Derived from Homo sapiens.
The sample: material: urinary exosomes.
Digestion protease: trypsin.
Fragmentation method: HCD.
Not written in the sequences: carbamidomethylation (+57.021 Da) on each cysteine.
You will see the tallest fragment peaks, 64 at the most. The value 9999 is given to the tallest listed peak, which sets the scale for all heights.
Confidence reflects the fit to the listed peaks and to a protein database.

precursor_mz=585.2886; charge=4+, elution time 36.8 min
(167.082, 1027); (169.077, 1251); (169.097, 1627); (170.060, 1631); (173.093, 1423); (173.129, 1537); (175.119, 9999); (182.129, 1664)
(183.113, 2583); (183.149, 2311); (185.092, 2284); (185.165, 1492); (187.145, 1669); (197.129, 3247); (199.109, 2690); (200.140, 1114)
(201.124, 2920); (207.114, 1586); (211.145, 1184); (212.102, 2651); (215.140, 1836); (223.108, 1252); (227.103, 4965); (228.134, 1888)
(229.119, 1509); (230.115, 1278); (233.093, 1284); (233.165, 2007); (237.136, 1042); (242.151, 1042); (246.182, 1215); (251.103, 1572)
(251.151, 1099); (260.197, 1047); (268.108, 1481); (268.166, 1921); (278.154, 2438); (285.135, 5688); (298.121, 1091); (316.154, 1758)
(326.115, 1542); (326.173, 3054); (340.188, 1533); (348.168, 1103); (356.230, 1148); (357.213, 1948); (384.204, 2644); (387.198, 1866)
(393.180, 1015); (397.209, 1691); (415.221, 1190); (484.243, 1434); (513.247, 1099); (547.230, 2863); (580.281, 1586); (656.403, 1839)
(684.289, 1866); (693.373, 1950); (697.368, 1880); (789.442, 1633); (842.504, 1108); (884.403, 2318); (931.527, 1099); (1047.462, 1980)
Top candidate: FHVELAAPSPELYSLHCPDR [0.99]
Chemical formula: C105H156N28O31S; Calculated mass: 2337.1212 Da; Precursor mass error: +1.7 ppm; Species: Homo sapiens; Precursor neutral mass: 2337.125 Da; Residues whose order the peaks leave open: F1-H2, L5-A6, A7-L12, S14-L15, P18-D19
Peak annotations: 175.119 -> y1, 285.135 -> b2, 340.188 -> PEL internal, 384.204 -> b3, 387.198 -> y3, 513.247 -> b4, 547.230 -> y4, 684.289 -> y5, 697.368 -> b6, 884.403 -> y7, 1047.462 -> y8